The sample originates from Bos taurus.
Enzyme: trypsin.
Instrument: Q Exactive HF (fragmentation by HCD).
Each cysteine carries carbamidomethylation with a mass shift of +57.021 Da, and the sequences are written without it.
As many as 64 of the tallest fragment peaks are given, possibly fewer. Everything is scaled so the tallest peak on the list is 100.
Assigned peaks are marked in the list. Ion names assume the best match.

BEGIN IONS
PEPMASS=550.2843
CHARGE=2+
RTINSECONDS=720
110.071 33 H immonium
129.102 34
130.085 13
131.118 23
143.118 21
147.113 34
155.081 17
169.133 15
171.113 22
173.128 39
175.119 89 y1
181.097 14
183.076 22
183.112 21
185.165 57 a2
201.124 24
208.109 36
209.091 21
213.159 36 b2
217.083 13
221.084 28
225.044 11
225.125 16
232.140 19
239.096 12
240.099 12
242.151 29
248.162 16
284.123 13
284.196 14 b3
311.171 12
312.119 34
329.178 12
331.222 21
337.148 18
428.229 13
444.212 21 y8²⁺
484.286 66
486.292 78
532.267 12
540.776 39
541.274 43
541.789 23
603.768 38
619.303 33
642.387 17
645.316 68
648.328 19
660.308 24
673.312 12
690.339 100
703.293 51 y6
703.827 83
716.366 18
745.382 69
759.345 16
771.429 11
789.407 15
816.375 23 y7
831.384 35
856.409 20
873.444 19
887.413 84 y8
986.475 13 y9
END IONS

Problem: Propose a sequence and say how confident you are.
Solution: LVALSCHGSR - very high, 99%

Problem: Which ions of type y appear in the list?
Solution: y1, y6, y7, y8 and y9.

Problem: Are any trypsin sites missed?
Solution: Missed sites: 0.

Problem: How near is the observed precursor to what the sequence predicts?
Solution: Using the theoretical m/z of 550.2875, one obtains an error of -5.8 ppm.